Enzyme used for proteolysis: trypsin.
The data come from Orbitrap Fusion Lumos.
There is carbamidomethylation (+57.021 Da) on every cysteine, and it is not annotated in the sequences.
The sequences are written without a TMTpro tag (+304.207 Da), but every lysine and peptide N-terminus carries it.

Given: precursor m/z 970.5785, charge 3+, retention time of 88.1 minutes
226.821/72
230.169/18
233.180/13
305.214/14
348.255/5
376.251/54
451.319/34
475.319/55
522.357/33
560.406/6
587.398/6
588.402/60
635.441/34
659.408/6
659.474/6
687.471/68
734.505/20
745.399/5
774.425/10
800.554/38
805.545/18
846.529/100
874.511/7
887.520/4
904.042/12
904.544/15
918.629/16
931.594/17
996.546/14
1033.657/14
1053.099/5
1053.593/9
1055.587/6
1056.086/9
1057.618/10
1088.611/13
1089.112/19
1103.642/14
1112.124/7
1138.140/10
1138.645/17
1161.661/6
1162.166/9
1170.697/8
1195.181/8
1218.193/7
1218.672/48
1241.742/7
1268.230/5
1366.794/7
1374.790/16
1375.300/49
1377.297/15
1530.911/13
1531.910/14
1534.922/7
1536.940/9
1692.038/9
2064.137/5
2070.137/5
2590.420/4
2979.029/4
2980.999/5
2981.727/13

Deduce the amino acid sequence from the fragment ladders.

The precursor at m/z 970.5785, charge 3+, has a neutral mass of 2908.714 Da.

y series, C-terminal end first, starting from the mass of water plus a proton (19.018):
y1 451.319: +432.301 = K(+304.21)
y2 522.357: +71.038 = A
y3 635.441: +113.084 = L/I
y4 734.505: +99.064 = V
y5 805.545: +71.040 = A
y6 918.629: +113.084 = L/I
y7 1033.657: +115.028 = D
y(n) 1692.038: +658.381 = an open gap
Last y -> MH+ (whole peptide): 1217.68 = an open gap

b series, reading in from the N-terminus, initial value a proton (1.007):
b1 376.251: +375.244 = A with the terminal +304.21
b2 475.319: +99.068 = V
b3 588.402: +113.083 = L/I
b4 687.471: +99.069 = V
b5 800.554: +113.083 = L/I
b6 931.594: +131.040 = M
b8 1103.642: +172.048 = a gap consistent with D + G
b9 1218.672: +115.030 = D

Putting the steps together: AVLVLM[172.048 Da]D[658.381 Da]DLAVLAK. This is not a full sequence. L = Leu or Ile.

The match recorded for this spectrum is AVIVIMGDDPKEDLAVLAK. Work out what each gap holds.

GD weighs 172.048, for the gap of 172.048.
PK[TMTpro]E weighs 658.397, for the gap of 658.381.
Whole peptide: calculated 2908.713 Da, measured 2908.714.

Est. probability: 0.99
Fragment annotation: 305.21 -> intact tag, 348.26 -> a1, 376.25 -> b1, 451.32 -> y1, 475.32 -> b2, 522.36 -> y2, 560.41 -> a3, 588.40 -> b3, 635.44 -> y3, 659.47 -> a4, 687.47 -> b4, 734.51 -> y4, 774.43 -> internal DPKE, 800.55 -> b5, 805.55 -> y5, 846.53 -> y10^2, 874.51 -> b11^2, 904.04 -> y11^2, 904.54 -> y11^2+i, 918.63 -> y6, 931.59 -> b6, 996.55 -> b13^2, 1033.66 -> y7, 1053.10 -> b14^2, 1053.59 -> b14^2+i, 1055.59 -> y14^2, 1056.09 -> y14^2+i, 1088.61 -> b15^2, 1089.11 -> b15^2+i, 1103.64 -> b8, 1112.12 -> y15^2, 1138.14 -> b16^2, 1138.65 -> b16^2+i, 1161.66 -> y16^2, 1162.17 -> y16^2+i, 1218.19 -> y17^2, 1218.67 -> b9, 1692.04 -> y10